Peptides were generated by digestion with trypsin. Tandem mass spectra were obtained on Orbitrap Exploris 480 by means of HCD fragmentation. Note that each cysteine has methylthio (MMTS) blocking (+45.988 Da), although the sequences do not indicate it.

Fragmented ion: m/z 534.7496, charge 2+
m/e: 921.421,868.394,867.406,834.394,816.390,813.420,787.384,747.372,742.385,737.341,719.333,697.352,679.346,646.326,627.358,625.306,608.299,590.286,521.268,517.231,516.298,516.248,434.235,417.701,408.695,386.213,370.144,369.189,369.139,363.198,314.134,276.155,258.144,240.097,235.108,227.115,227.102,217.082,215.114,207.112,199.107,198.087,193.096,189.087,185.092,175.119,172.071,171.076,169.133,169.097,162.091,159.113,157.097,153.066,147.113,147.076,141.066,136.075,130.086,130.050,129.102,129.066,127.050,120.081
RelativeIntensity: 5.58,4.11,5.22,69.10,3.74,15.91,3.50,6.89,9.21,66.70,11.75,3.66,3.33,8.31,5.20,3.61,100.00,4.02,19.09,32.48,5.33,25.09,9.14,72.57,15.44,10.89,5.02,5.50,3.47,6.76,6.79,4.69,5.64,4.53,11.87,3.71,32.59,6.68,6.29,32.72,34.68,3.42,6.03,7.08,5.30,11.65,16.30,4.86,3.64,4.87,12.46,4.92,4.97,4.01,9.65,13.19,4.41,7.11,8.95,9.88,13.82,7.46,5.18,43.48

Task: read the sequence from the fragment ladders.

The precursor ion at m/z 534.7496 carries charge 2+, so its neutral mass is 1067.485 Da.

y series from the C-terminal end, starting value H2O + H+ (19.018):
y1 175.119: +156.101 = R
y3 363.198: +188.079 = maybe G + M, or S + T; order not shown
y4 434.235: +71.037 = A
y5 521.268: +87.033 = S
y6 608.299: +87.031 = S
y7 737.341: +129.042 = E
y8 834.394: +97.053 = P
y9 921.421: +87.027 = S
From the end of the y ladder to the whole peptide (MH+): 147.07 = F

So far the sequence reads FSPESSA{188.079}R, with masses in place of the unread parts.

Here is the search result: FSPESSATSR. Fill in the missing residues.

The gap of 188.079 is TS, calculated 188.080.
Its calculated mass is 1067.488 Da, and the precursor gives 1067.485.

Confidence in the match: high
Annotated peaks:
175.119,y1 +R
363.198,y3 +TS
434.235,y4 +A
521.268,y5 +S
608.299,y6 +S
737.341,y7 +E
834.394,y8 +P
417.701,y8++
921.421,y9 +S
235.108,b2 +FS
590.286,y6-H2O
719.333,y7-H2O
816.390,y8-H2O
408.695,y8-H2O++
207.112,a2
157.097,internal-SP-CO
171.076,internal-TS-H2O
185.092,internal-SP
189.087,internal-TS
199.107,internal-PE-CO
217.082,internal-ES
227.102,internal-PE
314.134,internal-SPE
120.081,immonium F